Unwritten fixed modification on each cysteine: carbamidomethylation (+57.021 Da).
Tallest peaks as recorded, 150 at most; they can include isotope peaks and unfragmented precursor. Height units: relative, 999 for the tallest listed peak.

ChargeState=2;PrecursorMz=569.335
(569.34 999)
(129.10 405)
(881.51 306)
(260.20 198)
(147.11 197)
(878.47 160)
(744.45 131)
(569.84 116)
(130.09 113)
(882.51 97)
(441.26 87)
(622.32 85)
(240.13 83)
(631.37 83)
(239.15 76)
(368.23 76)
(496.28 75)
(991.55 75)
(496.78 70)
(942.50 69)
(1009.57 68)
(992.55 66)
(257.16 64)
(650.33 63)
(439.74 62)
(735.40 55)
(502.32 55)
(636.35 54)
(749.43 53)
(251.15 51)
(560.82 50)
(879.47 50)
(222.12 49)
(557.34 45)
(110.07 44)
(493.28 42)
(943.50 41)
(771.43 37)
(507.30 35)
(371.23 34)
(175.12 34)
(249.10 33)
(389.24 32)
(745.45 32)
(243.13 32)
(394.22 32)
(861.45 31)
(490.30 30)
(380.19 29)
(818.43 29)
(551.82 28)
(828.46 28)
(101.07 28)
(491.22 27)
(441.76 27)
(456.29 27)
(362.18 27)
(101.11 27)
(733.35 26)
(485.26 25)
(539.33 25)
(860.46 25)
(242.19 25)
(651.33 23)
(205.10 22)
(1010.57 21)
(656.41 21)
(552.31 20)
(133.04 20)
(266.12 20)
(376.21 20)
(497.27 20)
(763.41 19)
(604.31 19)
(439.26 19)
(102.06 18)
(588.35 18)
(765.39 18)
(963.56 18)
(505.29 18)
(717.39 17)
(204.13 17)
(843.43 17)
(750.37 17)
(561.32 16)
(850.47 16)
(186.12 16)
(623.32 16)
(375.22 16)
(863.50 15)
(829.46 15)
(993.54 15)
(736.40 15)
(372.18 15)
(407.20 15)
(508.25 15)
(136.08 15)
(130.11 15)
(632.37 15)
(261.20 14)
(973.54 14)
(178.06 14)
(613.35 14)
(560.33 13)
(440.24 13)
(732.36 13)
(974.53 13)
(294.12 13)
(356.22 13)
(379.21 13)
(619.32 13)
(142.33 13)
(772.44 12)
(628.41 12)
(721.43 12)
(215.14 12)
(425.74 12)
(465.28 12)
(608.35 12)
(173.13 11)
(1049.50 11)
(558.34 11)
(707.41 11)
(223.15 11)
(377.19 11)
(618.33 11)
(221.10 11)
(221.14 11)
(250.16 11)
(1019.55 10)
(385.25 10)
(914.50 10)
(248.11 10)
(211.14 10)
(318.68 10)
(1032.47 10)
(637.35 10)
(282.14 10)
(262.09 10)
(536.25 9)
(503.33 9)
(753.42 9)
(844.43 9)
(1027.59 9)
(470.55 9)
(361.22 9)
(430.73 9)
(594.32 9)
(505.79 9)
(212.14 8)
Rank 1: KQHLEIELK
Estimated confidence: very strong
Lower-ranked matches: n/a
Mods: none | Formula: C51H88N14O15 | Theoretical neutral mass: 1136.6554 Da | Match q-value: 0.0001 | Source protein: Desmoplakin (DSP, P15924) | Location: 1288-1296 | Observed mass: 1136.655 Da
Peak labels: 101.07 immonium Q, 101.11 a_1, 102.06 immonium E, 110.07 immonium H, 129.10 y_1-H2O, 130.09 y_1-NH3, 130.11 y_1-H2O+i, 147.11 y_1, 215.14 int(LE-CO), 223.15 int(HL-CO), 239.15 b_2-H2O, 240.13 b_2-NH3, 242.19 y_2-H2O, 243.13 int(LE), 251.15 int(HL), 257.16 b_2, 260.20 y_2, 261.20 y_2+i, 266.12 int(QH), 318.68 b_5^2, 356.22 int(LEI), 362.18 int(HLE-H2O), 371.23 y_3-H2O, 372.18 int(EIE), 375.22 b_6^2, 376.21 b_3-H2O, 377.19 b_3-NH3, 379.21 int(QHL), 380.19 int(HLE), 389.24 y_3, 394.22 b_3, 430.73 b_7-H2O^2, 439.74 b_7^2, 440.24 b_7^2+i, 441.26 y_7^2, 441.76 y_7^2+i, 485.26 int(LEIE), 493.28 int(HLEI), 496.28 b_8^2, 496.78 y_8-NH3^2, 497.27 y_8-NH3^2+i, 502.32 y_4, 503.33 y_4+i, 505.29 y_8^2, 505.79 y_8^2+i, 507.30 b_4, 508.25 int(QHLE), 560.33 precursor-H2O^2, 560.82 precursor-NH3^2, 561.32 precursor-NH3^2+i, 569.34 precursor^2, 569.84 precursor^2+i, 608.35 a_5, 613.35 y_5-H2O, 618.33 b_5-H2O, 619.32 b_5-NH3, 631.37 y_5, 632.37 y_5+i, 636.35 b_5, 637.35 b_5+i, 721.43 a_6, 744.45 y_6, 745.45 y_6+i, 749.43 b_6, 850.47 a_7, 860.46 b_7-H2O, 861.45 b_7-NH3, 863.50 y_7-H2O, 878.47 b_7, 879.47 b_7+i, 881.51 y_7, 882.51 y_7+i, 963.56 a_8, 973.54 b_8-H2O, 974.53 b_8-NH3, 991.55 b_8, 1009.57 y_8, 1010.57 y_8+i
Looks chimeric with: SRVITVDGNICTGKGK (3+), giving 204.13 y_2, 456.29 b_4, 490.30 y_5, 557.34 b_5, 650.33 y_6, 656.41 b_6, 763.41 y_7, 771.43 b_7, 828.46 b_8, 942.50 b_9, 1049.50 y_10

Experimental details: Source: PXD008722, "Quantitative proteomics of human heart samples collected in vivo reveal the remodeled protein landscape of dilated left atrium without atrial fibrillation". The sample comes from Homo sapiens. Sample conditions: material: right atrium biopsy; clinical group: mitral valve regurgitation; fraction: 4. Peptides were generated by digestion with trypsin. Instrument used: Q Exactive. Fragmentation used: HCD.